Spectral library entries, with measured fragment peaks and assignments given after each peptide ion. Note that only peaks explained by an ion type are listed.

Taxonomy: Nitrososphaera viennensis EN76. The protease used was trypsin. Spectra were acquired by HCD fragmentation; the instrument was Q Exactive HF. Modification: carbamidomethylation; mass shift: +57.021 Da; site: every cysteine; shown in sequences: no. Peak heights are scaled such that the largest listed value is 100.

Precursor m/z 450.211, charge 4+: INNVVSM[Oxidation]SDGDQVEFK
120.080|48 (immonium F) / 129.102|46 (y1-H2O) / 130.086|32 (y1-NH3) / 147.112|67 (y1) / 173.056|14 (internal DG) / 186.123|13 (internal NV-CO) /
201.123|30 (internal VE-CO) / 203.065|13 (internal SD) / 214.117|15 (internal NV) / 228.134|58 (b2) / 229.092|19 (internal NN) / 229.117|18 (internal VE) /
235.074|31 (internal SM[Oxidation]) / 294.180|69 (y2) / 313.187|13 (internal NVV) / 328.162|26 (internal NNV) / 342.176|90 (b3) / 405.212|100 (y3-H2O) /
413.249|32 (a4) / 423.223|44 (y3) / 427.230|15 (internal NNVV) / 441.244|71 (b4) / 522.290|21 (y4) / 523.290|21 (b5-NH3) /
540.312|15 (b5) / 633.318|17 (y5-NH3) / 650.352|14 (y5) / 822.397|15 (y7) / 1024.457|14 (y9)
Posterior probability: 99%

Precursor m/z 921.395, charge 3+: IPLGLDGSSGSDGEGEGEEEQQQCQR
159.076|15 (internal GE-CO) / 175.118|56 (y1) / 187.071|83 (internal GE) / 211.143|17 (b2) / 241.081|19 (internal EE-H2O) / 244.092|21 (internal GEG) /
257.124|15 (internal QQ) / 259.092|20 (internal EE) / 298.102|15 (internal EGE-H2O) / 303.176|38 (y2) / 316.113|16 (internal EGE) / 381.247|14 (b4) /
463.206|100 (y3) / 496.275|20 (internal PLGLD) / 574.240|15 (y4-NH3) / 591.265|80 (y4) / 609.359|22 (b6) / 702.296|22 (y5-NH3) /
719.323|68 (y5) / 830.354|22 (y6-NH3) / 847.381|56 (y6) / 959.398|19 (y7-NH3) / 976.422|50 (y7) / 1088.442|21 (y8-NH3) /
1099.525|31 (b12) / 1105.464|53 (y8) / 1156.538|17 (b13) / 1157.545|17 (b13 iso1) / 1274.513|16 (y10-NH3) / 1285.588|44 (b14) /
1286.586|44 (b14 iso1) / 1291.528|46 (y10) / 1292.531|53 (y10 iso1) / 1471.644|20 (b16) / 1472.655|32 (b16 iso1)
Posterior probability: 99%